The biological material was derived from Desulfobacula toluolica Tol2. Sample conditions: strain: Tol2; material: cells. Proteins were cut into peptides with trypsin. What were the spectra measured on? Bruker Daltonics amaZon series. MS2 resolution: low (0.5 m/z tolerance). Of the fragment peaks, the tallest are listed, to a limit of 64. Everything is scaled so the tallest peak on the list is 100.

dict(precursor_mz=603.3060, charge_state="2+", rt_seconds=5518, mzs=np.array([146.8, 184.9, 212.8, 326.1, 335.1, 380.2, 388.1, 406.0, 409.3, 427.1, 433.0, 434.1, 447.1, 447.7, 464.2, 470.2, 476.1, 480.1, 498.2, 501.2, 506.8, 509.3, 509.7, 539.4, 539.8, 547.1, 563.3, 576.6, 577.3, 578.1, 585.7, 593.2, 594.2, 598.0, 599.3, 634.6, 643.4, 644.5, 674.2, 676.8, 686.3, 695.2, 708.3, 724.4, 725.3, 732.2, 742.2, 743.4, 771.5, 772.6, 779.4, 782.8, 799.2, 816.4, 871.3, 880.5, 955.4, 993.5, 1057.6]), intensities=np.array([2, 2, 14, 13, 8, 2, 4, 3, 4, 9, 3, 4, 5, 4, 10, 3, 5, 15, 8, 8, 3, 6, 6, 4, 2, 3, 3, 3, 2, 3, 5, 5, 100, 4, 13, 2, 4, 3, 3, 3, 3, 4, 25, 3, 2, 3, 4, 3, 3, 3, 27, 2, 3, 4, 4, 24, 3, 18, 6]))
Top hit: PDLTAIMETSK
Conf.: 99%
Mods: none
Elemental formula: C51H88N12O19S
Calculated mass: 1204.6009 Da
Mass error: -2.9 ppm
Share of listed intensity explained: 63%
Cleavages seen: 6 of 10
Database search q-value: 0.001
Protein: Peptidyl-prolyl cis-trans isomerase (ppiA, K0NAG6)
Protein positions: 2-12
Matched peaks:
b(3): 326.1
y(3): 335.1
b(4)-18: 409.3
b(4): 427.1
y(4)-17: 447.1
y(4): 464.2
a(5): 470.2
b(5)-18: 480.1
b(5): 498.2
b(6)-18: 593.2
precursor-18(2+): 594.2
y(6): 708.3
b(7)-18: 724.4
b(7): 742.2
y(7): 779.4
b(8): 871.3
y(8): 880.5
y(9): 993.5